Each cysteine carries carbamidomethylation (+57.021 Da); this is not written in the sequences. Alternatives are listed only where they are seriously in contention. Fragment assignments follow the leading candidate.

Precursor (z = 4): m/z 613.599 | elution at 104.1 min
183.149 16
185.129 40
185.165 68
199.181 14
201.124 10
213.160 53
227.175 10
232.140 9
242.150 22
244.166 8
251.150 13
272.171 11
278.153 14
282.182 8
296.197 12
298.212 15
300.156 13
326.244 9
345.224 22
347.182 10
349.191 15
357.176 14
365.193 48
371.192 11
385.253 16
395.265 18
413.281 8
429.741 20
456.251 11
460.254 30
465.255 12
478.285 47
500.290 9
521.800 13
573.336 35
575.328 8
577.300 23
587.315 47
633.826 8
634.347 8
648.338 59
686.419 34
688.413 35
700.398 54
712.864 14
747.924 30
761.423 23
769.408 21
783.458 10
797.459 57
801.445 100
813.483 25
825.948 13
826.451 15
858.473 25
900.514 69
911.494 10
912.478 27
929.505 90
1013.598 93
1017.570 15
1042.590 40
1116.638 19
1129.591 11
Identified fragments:
278.153	y2
349.191	y3
577.300	y5
648.338	y6
761.423	y7
858.473	y8
429.741	y8 2+
1129.591	y11
633.826	y12 2+
712.864	y14 2+
769.408	y15 2+
825.948	y16 2+
365.193	b3
575.328	b5
688.413	b6
747.924	b14 2+
797.459	b15 2+
347.182	b3-H2O
282.182	int PLA
300.156	int AVE
371.192	int AVEA
826.451	y16 2+ isotope
Rank 1: NLHLPIIIITGHGDVPLAVEAMK
Confidence in the match: 0.99
Other contenders: -
PTMs: none; Molecular formula: C112H187N29O30S; Calculated mass: 2450.3719 Da; Share of listed intensity explained: 29%; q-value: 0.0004; Protein match: Response regulator transcription factor (F7D13_07285, A0ABX6EIQ1); Neutral mass: 2450.367 Da

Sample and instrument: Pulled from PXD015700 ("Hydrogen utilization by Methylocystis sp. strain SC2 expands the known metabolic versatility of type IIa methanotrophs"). Taxonomy: Methylocystis hydrogenophila. The study tests whether the type IIa methanotroph Methylocystis sp. strain SC2 can use hydrogen together with methane to raise biomass and protein yield. Cultures were grown at different CH4/O2 ratios with or without added H2, and their proteomes were compared by label-free proteomics. Experimental condition: strain: SC2; material: cells. Proteins were digested with trypsin. Mass spectrometer used: Q Exactive.